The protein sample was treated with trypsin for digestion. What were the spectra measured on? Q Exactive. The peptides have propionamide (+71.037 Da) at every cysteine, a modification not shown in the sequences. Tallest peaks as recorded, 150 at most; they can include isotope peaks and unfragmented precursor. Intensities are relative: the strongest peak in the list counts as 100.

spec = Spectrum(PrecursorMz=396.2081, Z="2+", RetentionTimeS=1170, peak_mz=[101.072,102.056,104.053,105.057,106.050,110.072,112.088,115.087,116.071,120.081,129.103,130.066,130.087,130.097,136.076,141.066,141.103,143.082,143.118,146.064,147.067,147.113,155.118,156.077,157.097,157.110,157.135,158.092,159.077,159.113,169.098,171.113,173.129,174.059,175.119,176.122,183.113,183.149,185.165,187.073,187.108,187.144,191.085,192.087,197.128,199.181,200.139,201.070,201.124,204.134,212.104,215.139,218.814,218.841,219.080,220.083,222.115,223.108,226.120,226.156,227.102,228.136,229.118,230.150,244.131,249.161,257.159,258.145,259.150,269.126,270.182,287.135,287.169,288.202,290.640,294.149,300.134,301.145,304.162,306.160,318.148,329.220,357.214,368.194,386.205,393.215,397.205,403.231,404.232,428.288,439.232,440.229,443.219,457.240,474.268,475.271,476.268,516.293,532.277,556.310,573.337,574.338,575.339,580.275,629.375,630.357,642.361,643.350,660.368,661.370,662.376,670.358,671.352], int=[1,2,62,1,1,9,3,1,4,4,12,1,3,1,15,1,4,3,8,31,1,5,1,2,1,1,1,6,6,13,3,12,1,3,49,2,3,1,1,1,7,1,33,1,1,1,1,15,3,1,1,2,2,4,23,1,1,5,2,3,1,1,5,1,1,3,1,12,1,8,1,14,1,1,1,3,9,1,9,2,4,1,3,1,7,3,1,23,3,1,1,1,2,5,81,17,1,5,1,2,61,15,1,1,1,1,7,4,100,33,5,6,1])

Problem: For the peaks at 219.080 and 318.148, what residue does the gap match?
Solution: The spacing comes out at 99.068. That corresponds to valine (V), residue mass 99.068.

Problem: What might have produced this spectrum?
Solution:
  MSVAVER	almost certain, 99%

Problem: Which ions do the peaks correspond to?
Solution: 102.056 (imm E) | 104.053 (imm M) | 105.057 (imm M iso1) | 112.088 (imm R-NH3) | 143.118 (int(VA-CO)) | 157.110 (y1-H2O) | 158.092 (y1-NH3) | 159.113 (int(SV-CO)) | 169.098 (int(SV-H2O)) | 171.113 (int(VA)) | 175.119 (y1) | 176.122 (y1 iso1) | 187.108 (int(SV)) | 191.085 (a2) | 192.087 (a2 iso1) | 201.070 (b2-H2O) | 201.124 (int(VE-CO)) | 219.080 (b2) | 220.083 (b2 iso1) | 229.118 (int(VE)) | 258.145 (int(SVA)) | 259.150 (int(SVA) iso1) | 270.182 (int(VAV)) | 287.135 (y2-NH3) | 287.169 (y5²⁺) | 300.134 (b3-H2O) | 304.162 (y2) | 318.148 (b3) | 357.214 (int(SVAV)) | 386.205 (y3-NH3) | 403.231 (y3) | 404.232 (y3 iso1) | 457.240 (y4-NH3) | 474.268 (y4) | 475.271 (y4 iso1) | 556.310 (y5-NH3) | 573.337 (y5) | 574.338 (y5 iso1) | 575.339 (y5 iso2) | 642.361 (y6-H2O) | 660.368 (y6) | 661.370 (y6 iso1) | 662.376 (y6 iso2)

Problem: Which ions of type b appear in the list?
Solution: b2 and b3.

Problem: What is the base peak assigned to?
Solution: m/z 660.368 = y6; the last 6 residues (SVAVER), charge 1+.

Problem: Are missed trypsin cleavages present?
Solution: Missed sites: 0.